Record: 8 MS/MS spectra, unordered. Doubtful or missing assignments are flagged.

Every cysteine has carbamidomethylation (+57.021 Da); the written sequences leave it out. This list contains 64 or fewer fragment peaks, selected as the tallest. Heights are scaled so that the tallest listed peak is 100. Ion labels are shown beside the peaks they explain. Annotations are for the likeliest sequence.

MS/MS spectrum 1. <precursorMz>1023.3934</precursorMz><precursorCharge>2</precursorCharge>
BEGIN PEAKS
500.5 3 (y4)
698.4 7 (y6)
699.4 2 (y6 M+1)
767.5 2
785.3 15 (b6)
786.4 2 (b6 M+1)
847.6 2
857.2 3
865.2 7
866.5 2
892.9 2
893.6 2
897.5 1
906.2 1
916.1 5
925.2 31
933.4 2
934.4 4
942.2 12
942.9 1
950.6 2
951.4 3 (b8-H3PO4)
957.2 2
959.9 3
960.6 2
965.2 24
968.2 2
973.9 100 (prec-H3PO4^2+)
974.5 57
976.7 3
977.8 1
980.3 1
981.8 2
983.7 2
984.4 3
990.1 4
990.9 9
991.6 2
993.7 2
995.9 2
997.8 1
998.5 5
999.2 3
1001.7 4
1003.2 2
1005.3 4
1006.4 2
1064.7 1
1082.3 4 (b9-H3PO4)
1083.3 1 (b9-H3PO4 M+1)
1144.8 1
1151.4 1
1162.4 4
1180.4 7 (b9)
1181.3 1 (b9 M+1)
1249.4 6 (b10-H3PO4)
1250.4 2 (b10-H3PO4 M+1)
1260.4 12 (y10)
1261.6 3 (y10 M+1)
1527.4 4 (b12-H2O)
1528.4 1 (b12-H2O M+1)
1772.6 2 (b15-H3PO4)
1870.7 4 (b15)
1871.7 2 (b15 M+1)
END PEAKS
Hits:
#1 M(ox)SCFSRPS(ph)MS(ph)PTPLDR isolated at M+1: 70%
#2 M(ox)S(ph)CFSRPS(ph)MSPTPLDR isolated at M+1: 10%
#3 M(ox)SCFS(ph)RPS(ph)MSPTPLDR isolated at M+1: 5%
Too few site-determining ions to place the modification firmly.

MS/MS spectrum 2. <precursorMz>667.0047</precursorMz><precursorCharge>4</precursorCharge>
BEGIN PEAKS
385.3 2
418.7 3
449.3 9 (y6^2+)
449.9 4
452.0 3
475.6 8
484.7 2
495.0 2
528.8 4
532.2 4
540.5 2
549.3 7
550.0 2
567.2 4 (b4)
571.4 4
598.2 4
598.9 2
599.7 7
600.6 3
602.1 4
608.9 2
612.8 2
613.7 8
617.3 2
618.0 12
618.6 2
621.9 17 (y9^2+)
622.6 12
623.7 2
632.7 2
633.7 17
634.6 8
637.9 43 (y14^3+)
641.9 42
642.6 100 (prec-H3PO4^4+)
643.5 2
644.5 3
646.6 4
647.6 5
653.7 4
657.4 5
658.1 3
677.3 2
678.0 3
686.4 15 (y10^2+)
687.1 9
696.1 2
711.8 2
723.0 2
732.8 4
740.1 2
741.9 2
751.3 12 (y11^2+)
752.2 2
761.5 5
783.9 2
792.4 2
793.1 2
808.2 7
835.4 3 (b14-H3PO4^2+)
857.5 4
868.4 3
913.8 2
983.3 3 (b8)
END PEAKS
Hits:
#1 FHDS(ph)EGDDT(ph)EETEDYRQFRK isolated at M+1: 85%
#2 FHDS(ph)EGDDTEET(ph)EDYRQFRK isolated at M+1: 15%
Too few site-determining ions to place the modification firmly.

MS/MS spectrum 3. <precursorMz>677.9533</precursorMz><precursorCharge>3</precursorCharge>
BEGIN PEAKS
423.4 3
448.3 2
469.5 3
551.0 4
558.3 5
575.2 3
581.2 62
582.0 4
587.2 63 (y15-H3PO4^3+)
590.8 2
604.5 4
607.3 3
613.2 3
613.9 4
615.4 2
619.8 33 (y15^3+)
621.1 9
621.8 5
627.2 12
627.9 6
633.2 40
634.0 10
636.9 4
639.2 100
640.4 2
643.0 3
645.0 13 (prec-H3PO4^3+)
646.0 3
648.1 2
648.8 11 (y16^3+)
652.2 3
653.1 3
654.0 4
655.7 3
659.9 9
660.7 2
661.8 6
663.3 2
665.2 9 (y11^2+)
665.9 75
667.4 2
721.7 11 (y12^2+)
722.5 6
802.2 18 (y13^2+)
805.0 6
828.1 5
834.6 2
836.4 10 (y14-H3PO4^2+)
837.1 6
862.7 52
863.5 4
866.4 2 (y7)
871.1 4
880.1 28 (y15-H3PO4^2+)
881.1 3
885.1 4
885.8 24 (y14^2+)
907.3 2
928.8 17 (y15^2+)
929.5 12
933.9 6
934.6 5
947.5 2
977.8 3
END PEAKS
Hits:
#1 SSSS(ph)CNDLYATVKDFEK isolated at M+1: 80%
#2 SSS(ph)SCNDLYATVKDFEK isolated at M+1: 15%
Too few site-determining ions to place the modification firmly.

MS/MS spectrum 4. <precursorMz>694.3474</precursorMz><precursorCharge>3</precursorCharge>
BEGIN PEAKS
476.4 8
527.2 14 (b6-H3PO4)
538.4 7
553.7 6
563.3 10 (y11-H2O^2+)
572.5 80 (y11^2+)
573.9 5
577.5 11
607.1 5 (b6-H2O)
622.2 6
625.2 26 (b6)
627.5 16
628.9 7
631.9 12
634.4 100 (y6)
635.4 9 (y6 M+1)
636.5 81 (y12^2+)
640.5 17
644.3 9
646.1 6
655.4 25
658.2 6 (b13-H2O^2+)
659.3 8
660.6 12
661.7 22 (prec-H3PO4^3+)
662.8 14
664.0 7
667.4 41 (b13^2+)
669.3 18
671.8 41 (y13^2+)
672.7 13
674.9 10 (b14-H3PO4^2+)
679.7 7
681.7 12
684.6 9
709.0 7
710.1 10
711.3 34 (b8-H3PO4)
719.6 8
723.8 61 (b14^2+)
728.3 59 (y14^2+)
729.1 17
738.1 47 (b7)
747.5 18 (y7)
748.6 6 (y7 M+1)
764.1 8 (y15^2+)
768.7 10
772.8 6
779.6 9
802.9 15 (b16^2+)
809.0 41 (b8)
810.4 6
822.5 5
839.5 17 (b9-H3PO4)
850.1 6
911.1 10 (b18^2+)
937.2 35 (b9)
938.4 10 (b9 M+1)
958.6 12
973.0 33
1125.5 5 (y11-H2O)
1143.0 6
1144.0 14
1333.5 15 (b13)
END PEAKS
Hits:
#1 SVS(ph)EAALAQPEGLLGTDTLK isolated at M+1: 70%
#2 S(ph)VSEAALAQPEGLLGTDTLK isolated at M+1: 20%
Too few site-determining ions to place the modification firmly.

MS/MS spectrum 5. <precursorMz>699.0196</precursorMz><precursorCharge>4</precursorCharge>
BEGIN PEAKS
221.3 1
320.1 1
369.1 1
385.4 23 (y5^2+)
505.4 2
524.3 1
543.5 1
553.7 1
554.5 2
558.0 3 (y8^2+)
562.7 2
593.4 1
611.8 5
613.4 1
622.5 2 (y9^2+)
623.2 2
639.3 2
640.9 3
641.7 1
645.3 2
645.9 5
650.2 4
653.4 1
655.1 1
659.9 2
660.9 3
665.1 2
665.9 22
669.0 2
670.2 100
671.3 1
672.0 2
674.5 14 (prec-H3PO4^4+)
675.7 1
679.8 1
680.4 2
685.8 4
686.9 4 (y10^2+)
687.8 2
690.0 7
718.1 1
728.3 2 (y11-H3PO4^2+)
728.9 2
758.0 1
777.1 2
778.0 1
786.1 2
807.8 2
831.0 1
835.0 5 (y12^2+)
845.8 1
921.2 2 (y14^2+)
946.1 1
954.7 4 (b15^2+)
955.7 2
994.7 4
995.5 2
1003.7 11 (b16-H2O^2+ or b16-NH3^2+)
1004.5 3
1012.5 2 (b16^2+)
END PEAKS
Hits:
#1 QKFHDS(ph)EGDDT(ph)EETEDYRQFR isolated at M+1: 90%
#2 QKFHDS(ph)EGDDTEET(ph)EDYRQFR isolated at M+1: 5%
Too few site-determining ions to place the modification firmly.

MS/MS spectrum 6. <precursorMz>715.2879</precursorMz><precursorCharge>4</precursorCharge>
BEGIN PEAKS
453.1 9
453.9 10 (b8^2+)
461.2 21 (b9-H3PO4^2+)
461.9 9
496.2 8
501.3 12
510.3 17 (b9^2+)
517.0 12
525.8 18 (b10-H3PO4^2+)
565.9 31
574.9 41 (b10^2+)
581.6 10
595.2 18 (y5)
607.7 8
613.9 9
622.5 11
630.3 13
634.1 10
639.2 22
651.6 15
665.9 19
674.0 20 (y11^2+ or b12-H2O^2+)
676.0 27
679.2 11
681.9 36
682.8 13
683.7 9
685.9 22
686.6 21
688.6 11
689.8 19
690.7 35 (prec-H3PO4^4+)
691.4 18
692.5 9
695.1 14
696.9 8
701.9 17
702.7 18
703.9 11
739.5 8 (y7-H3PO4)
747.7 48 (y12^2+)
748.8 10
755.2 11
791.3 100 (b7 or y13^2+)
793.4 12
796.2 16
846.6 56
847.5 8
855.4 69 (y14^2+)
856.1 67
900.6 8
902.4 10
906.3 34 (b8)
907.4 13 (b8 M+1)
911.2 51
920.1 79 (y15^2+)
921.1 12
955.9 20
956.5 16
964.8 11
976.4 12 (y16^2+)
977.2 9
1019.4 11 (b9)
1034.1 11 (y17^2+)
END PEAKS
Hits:
#1 TAHNS(ph)EADLEESFNEHELEPSS(ph)PK isolated at M+1: 45%
#2 T(ph)AHNSEADLEESFNEHELEPSS(ph)PK isolated at M+1: 20%
#3 TAHNS(ph)EADLEESFNEHELEPS(ph)SPK isolated at M+1: 15%
#4 T(ph)AHNSEADLEESFNEHELEPS(ph)SPK isolated at M+1: 5%
Too few site-determining ions to place the modification firmly.

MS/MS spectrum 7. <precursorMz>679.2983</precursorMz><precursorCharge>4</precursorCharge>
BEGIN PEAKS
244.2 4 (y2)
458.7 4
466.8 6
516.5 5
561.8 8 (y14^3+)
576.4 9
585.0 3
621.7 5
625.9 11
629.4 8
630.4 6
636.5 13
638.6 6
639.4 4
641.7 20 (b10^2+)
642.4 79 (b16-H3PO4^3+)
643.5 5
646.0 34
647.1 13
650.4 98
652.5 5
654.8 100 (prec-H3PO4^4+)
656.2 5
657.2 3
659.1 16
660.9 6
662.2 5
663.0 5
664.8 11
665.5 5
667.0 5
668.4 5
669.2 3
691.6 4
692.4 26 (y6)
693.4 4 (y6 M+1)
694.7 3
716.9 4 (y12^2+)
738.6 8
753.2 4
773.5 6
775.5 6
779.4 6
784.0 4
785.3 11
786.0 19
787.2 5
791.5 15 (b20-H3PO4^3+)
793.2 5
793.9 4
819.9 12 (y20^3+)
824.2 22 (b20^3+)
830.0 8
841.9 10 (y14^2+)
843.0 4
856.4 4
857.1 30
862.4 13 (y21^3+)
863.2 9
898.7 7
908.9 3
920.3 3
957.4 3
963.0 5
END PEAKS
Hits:
#1 KQDEYHMVHLVCASRS(ph)PPSS(ph)PK isolated at M+1: 45%
#2 KQDEYHMVHLVCAS(ph)RSPPSS(ph)PK isolated at M+1: 15%
#3 KQDEYHMVHLVCASRS(ph)PPS(ph)SPK isolated at M+1: 10%
Too few site-determining ions to place the modification firmly.

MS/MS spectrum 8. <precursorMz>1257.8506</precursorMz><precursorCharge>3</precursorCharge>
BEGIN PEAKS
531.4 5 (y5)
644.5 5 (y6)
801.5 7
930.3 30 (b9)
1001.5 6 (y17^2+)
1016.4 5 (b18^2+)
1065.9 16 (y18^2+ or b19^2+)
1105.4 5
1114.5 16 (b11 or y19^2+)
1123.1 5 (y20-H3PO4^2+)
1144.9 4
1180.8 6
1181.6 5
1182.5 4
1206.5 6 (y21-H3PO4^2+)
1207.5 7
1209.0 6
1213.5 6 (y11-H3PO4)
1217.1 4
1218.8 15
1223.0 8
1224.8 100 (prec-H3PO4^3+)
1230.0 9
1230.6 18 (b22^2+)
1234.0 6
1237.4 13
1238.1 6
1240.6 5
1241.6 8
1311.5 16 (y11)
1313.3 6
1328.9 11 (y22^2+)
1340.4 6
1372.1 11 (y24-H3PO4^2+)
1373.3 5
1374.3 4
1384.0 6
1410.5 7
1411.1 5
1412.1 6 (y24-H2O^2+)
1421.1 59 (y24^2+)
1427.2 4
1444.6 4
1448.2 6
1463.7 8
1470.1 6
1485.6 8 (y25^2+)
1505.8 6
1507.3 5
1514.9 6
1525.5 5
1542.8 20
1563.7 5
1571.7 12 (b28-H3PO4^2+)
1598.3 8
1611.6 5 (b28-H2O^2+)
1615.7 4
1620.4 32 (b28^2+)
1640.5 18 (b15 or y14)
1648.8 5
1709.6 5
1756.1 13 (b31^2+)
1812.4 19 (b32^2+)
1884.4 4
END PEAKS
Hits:
#1 ALEN(deam)GEADEPSFS(ph)DPEDFVDDVS(ph)EEELLGDVLK isolated at M+1: 90%

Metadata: Origin (species): Mus musculus. Enzyme: trypsin. The mass spectrometer was LTQ Orbitrap. Low-resolution MS/MS; allow 0.5 m/z on fragment masses.